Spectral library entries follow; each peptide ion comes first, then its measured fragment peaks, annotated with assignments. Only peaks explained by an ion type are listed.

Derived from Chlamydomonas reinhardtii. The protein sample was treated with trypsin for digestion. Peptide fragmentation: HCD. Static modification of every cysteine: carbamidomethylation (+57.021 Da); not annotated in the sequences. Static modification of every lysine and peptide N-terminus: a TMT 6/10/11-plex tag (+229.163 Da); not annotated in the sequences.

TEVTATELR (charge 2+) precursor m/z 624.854
158.092 12 y1-NH3
175.118 39 y1
230.170 100 tag ion
271.175 10 y2-NH3
288.202 57 y2
331.216 18 b1
460.259 22 b2
559.327 15 b3
615.846 11 prec-H2O^2+
660.375 17 b4
690.374 7 y6
731.412 20 b5
789.443 11 y7
814.450 13 b6-H2O
832.460 15 b6
918.486 9 y8
933.508 6 a7
943.490 10 b7-H2O
961.502 25 b7
Estimated confidence: high, 99%

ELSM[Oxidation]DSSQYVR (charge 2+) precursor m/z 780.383
136.075 7 immonium Y
158.092 2 y1-NH3
175.118 13 y1
230.169 11 tag ion
257.160 3 y2-NH3
274.186 1 y2
331.216 8 a1
359.211 16 b1
420.222 3 y3-NH3
437.249 1 y3
444.300 3 a2
472.295 7 b2
531.332 5 a3
559.326 5 b3
565.307 2 y4
642.362 2 b4-CH4SO
652.338 3 y5
721.359 1 y6-H2O
739.371 30 y6
748.380 100 prec-CH4SO^2+
757.389 14 b5-CH4SO
821.387 2 b5
844.421 3 b6-CH4SO
854.396 3 y7
931.454 3 b7-CH4SO
937.432 3 y8-CH4SO
1024.466 8 y9-CH4SO
1059.510 7 b8-CH4SO
1123.507 1 b8
1137.549 9 y10-CH4SO
1222.574 3 b9-CH4SO
Estimated confidence: high, 99%

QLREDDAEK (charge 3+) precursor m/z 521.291
112.087 5 immonium R-NH3
230.169 70 tag ion
253.165 6 y2^2+
314.209 15 b3^2+
330.232 8 a1
358.227 36 b1
370.216 5 b4-NH3^2+
376.274 53 y1
378.729 8 b4^2+
436.243 85 b5^2+
443.315 5 a2
471.311 25 b2
487.306 11 y2-H2O
493.757 100 b6^2+
505.316 37 y2
515.284 5 prec-H2O^3+
576.353 74 y3
593.796 15 b8^2+
610.385 26 b3-NH3
691.379 36 y4
739.427 9 b4-NH3
806.406 10 y5
854.452 9 b5-NH3
871.478 5 b5
935.448 9 y6
969.480 16 b6-NH3
986.505 11 b6
1158.588 5 a8
1186.583 6 b8
Estimated confidence: high, 99%

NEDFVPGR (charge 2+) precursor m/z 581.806
112.087 11 immonium R-NH3
120.080 12 immonium F
155.081 8 int(PG)
157.108 3 y1-H2O
158.092 14 y1-NH3
175.118 50 y1
215.113 9 y2-NH3
230.169 29 tag ion
232.139 3 y2
311.181 2 y3-H2O
312.165 52 y3-NH3
316.216 5 a1
329.191 42 y3
344.211 11 b1
428.259 7 y4
445.259 7 a2
473.253 13 b2
571.252 3 b3-NH3
572.797 4 prec-H2O^2+
573.286 5 prec-NH3^2+
575.327 69 y5
588.280 100 b3
690.354 12 y6
707.353 13 a4
735.347 67 b4
806.421 17 a5
819.396 7 y7
834.416 32 b5
Estimated confidence: high, 99%

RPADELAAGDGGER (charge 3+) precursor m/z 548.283
112.087 10 immonium R-NH3
158.092 15 y1-NH3
175.118 57 y1
187.071 11 int(AD)
230.169 45 tag ion
244.092 9 int(AGD)
245.076 4 int(DE)
277.683 3 b3^2+
315.128 8 int(AAGD)
335.196 100 b4^2+
399.717 50 b5^2+
401.176 8 y4-NH3
418.202 82 y4
456.259 31 b6^2+
491.777 35 b7^2+
527.295 11 b8^2+
533.228 4 y5
537.333 7 b3-NH3
555.806 9 b9^2+
590.250 29 y6
613.319 29 b10^2+
641.831 11 b11^2+
652.358 20 b4-NH3
661.288 42 y7
669.386 12 b4
670.341 7 b12^2+
732.323 29 y8
781.401 30 b5-NH3
798.425 12 b5
845.408 8 y9
911.513 6 b6
974.448 15 y10
Estimated confidence: high, 99%